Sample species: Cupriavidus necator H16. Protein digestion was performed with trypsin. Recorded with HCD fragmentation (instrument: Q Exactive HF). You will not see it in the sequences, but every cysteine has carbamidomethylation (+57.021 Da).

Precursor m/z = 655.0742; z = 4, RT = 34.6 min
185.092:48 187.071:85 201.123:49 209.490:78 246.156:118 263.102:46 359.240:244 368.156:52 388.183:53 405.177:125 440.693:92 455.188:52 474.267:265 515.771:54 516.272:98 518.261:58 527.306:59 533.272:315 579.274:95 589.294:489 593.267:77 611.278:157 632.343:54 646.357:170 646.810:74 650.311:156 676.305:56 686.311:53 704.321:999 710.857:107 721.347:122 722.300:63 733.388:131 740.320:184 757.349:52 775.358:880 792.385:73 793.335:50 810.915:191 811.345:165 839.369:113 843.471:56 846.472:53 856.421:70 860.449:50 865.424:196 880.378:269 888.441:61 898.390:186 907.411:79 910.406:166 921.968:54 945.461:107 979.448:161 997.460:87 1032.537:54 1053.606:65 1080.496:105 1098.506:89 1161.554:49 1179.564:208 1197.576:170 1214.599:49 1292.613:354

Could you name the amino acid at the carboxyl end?
R, that is, arginine.

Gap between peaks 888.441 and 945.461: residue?
Peak-to-peak difference 57.020; matches glycine (G), residue mass 57.021.

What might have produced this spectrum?
1) ETHSGVEASVTVKPSYGLADDDIAR	99%

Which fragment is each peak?
704.321,y6
775.358,y7
589.294,y5
1292.613,y12
880.378,b9-18
474.267,y4
359.240,y3
1179.564,b12-18
865.424,b17^2+
810.915,y15^2+
898.390,b9
740.320,b7
1197.576,b12
979.448,b10-18
611.278,b6
405.177,int(PSYG)
246.156,y2
710.857,y13^2+
945.461,y9
1080.496,b11-18
440.693,b9-18^2+
1098.506,b11
997.460,b10
187.071,int(AD)
593.267,b6-18
646.810,y12^2+
856.421,b17-18^2+
888.441,y8
518.261,int(PSYGL)
921.968,b18^2+
686.311,y6-18
388.183,y7^2+
757.349,y7-18
368.156,b3
455.188,b4
860.449,y16^2+
201.123,int(VT)
185.092,int(PS)

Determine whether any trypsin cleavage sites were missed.
Zero.

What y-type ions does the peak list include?
y2, y3, y4, y5, y6, y7, y8, y9, y12, y13, y15 and y16.